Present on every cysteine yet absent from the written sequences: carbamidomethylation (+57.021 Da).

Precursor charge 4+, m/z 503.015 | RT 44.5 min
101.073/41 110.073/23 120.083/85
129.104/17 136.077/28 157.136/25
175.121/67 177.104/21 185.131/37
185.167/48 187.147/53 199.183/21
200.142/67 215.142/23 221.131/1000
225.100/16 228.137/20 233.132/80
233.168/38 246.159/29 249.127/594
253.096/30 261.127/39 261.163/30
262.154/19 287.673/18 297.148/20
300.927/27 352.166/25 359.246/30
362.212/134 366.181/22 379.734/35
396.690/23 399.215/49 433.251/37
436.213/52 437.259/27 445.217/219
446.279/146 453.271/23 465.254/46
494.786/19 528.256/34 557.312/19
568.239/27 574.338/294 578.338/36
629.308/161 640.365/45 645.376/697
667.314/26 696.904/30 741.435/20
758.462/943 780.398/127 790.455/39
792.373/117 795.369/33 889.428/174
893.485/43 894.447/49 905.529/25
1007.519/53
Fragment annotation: 175.121: y1+; 262.154: y2+; 399.215: y3+; 528.256: y4+; 629.308: y5+; 792.373: y6+; 396.690: y6++; 889.428: y7+; 445.217: y7++; 297.148: y7+++; 465.254: b4+; 233.132: b4++; 578.338: b5+; 780.398: b7+; 893.485: b8+; 1007.519: b9+; 436.213: y7-H2O++; 185.167: a2+; 437.259: a4+; 352.166: internal-VDH; 366.181: internal-DHI; 110.073: H immonium; 136.077: Y immonium
Suggested sequence: IVDHISDINLPYTEHSR - 99%
Mods: none
Calculated monoisotopic mass: 2008.0014 Da
Matched intensity: 23%
Bond coverage: 12 of 16
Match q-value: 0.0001
Protein: UDP-N-acetylglucosamine 2-epimerase (Non-hydrolyzing) (wecB, A0AAW9JSX2)
Residues the ladder does not order: I1-H4, S6-D7
Likely also present: TFLAQSLAR (2+, m/z 503.79): 246.159: y2+; 249.127: b2+; 359.246: y3+; 362.212: b3+; 433.251: b4+; 446.279: y4+; 574.338: y5+; 645.376: y6+; 758.462: y7+; 905.529: y8+

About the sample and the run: Conditions of this sample: material: bacterial cells; medium: meat simulation medium; time: exponential growth phase. The proteins had been digested by trypsin. Run on Q Exactive HF-X, fragmented with HCD.